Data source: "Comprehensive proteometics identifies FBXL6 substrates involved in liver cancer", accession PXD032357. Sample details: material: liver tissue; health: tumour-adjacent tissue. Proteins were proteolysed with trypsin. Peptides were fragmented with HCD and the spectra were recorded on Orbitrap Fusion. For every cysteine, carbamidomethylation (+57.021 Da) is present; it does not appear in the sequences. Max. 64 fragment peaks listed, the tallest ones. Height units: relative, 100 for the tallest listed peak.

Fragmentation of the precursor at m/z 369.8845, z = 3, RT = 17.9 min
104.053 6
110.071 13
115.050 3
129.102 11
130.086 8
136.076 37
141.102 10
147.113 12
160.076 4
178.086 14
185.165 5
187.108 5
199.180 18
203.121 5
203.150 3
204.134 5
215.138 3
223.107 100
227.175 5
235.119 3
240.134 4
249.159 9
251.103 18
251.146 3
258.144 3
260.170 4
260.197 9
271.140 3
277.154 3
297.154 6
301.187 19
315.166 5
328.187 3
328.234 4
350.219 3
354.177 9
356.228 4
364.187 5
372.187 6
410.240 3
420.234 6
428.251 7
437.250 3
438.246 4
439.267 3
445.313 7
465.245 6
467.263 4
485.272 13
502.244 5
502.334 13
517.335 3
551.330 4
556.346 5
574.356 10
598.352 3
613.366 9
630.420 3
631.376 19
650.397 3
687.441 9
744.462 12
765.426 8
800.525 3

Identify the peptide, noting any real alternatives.
SYLLEK[+114.0429]IK
Assignment confidence: 99%

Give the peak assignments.
m/z 129.102: y1-H2O
m/z 130.086: y1-NH3
m/z 136.076: Imm-Y
m/z 147.113: y1
m/z 199.180: int. LL-CO
m/z 223.107: a2
m/z 227.175: int. LL
m/z 249.159: int. YL-CO
m/z 251.103: b2
m/z 260.197: y2
m/z 277.154: int. YL
m/z 328.234: int. K[+114.0429]I-CO
m/z 354.177: int. EK[+114.0429]-H2O
m/z 356.228: int. K[+114.0429]I
m/z 364.187: b3
m/z 372.187: int. EK[+114.0429]
m/z 467.263: int. LEK[+114.0429]-H2O
m/z 485.272: int. LEK[+114.0429]
m/z 502.334: y3
m/z 598.352: int. LLEK[+114.0429]
m/z 613.366: y4-H2O
m/z 631.376: y4
m/z 744.462: y5

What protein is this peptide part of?
Cytochrome P450 2C39 (Cyp2c39, P56656), residues 242 to 249 (not unique: other genes encoding it, 4).

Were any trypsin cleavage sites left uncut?
None.

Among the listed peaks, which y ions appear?
y1, y2, y3, y4 and y5.